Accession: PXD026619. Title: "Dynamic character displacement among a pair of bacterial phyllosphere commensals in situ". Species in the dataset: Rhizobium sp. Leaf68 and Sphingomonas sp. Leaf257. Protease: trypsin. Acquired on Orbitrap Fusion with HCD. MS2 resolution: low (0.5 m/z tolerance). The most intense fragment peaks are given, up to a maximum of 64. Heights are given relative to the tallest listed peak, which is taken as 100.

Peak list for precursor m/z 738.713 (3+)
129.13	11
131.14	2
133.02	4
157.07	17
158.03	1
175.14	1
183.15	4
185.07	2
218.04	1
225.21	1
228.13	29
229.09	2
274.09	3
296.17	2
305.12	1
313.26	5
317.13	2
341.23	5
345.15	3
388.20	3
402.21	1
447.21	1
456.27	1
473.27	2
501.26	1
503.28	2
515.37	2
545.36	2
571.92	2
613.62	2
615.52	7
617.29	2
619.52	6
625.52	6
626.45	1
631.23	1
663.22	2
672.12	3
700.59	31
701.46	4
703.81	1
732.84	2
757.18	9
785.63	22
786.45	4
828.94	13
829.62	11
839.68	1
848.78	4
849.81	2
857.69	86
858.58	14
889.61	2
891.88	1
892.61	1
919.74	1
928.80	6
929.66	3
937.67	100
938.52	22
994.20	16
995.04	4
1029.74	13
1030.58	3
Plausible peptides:
* GVALC[+57.0215]GSGIGISIAANRNPAC[+57.0215]R, 0.99
PTMs: carbamidomethylation on C5 and carbamidomethylation on C21 | Calculated mass: 2213.1157 Da | Matched intensity: 73% | Cleavages seen: 10 of 21 | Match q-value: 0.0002 | Measured neutral mass: 2213.117 Da | Order not shown by the fragments: G1-V2, S12-R22
Peak assignments:
129.13	11 a2
131.14	2 unknown
133.02	4 unknown
157.07	17 b2
158.03	1 unknown
175.14	1 unknown
183.15	4 unknown
185.07	2 unknown
218.04	1 unknown
225.21	1 unknown
228.13	29 b3
229.09	2 unknown
274.09	3 unknown
296.17	2 unknown
305.12	1 unknown
313.26	5 a4
317.13	2 y2-H2O
341.23	5 b4
345.15	3 unknown
388.20	3 y3-H2O
402.21	1 unknown
447.21	1 unknown
456.27	1 unknown
473.27	2 a5
501.26	1 unknown
503.28	2 unknown
515.37	2 unknown
545.36	2 unknown
571.92	2 unknown
613.62	2 unknown
615.52	7 y11++
617.29	2 unknown
619.52	6 unknown
625.52	6 y18+++
626.45	1 unknown
631.23	1 unknown
663.22	2 unknown
672.12	3 y12++
700.59	31 y13++
701.46	4 unknown
703.81	1 unknown
732.84	2 prec-H2O+++
757.18	9 y14++
785.63	22 y15++
786.45	4 unknown
828.94	13 y16++
829.62	11 unknown
839.68	1 unknown
848.78	4 unknown
849.81	2 unknown
857.69	86 y17++
858.58	14 unknown
889.61	2 unknown
891.88	1 unknown
892.61	1 unknown
919.74	1 unknown
928.80	6 unknown
929.66	3 unknown
937.67	100 y18++
938.52	22 unknown
994.20	16 y19++
995.04	4 unknown
1029.74	13 y20++ or y9
1030.58	3 unknown